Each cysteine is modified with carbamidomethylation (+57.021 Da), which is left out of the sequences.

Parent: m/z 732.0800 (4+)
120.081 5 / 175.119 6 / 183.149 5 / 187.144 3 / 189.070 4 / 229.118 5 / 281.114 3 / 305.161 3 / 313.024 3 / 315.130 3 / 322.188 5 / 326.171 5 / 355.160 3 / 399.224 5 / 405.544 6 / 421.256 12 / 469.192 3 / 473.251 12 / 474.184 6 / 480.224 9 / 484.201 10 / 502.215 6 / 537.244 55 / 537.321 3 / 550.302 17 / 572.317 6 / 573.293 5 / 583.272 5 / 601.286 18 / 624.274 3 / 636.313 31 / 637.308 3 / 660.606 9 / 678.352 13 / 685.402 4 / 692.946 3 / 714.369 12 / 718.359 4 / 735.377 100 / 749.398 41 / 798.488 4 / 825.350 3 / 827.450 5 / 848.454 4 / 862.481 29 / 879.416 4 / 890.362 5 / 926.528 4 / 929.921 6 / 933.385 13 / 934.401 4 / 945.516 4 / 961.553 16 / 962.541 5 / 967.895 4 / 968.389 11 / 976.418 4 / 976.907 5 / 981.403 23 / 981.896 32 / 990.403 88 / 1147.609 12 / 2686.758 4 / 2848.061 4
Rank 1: VEEDHGWDQESSLHESNPLGQEVFR via the M+1 peak
How sure: 90%
Lower-ranked matches: none
Mods: none
Elemental formula: C125H182N36O46
Share of listed intensity explained: 49%
Bond coverage: 12 of 24
Protein match: Zinc finger protein with KRAB and SCAN domains 8 (ZKSCAN8, Q15776)
Location: 27-51
Species: Homo sapiens
Observed mass: 2924.291 Da (M+1 peak)
Residues whose order the peaks leave open: V1-E2, E3-D8, Q9-H14, E15-S16
Fragment annotation:
- 120.081: F immonium
- 175.119: y_1
- 229.118: b_2
- 305.161: y_2-17
- 315.130: int(GQE)
- 322.188: y_2
- 421.256: y_3
- 550.302: y_4
- 660.606: b_17^3+
- 678.352: y_5
- 692.946: b_18^3+
- 718.359: y_6-17
- 735.377: y_6
- 825.350: b_14^2+
- 848.454: y_7
- 933.385: b_16^2+
- 945.516: y_8
- 968.389: b_8
- 981.403: b_17-18^2+
- 981.896: b_17-17^2+
- 990.403: b_17^2+

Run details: The sample was obtained from Homo sapiens. The protein sample was treated with trypsin for digestion. Acquired with HCD fragmentation.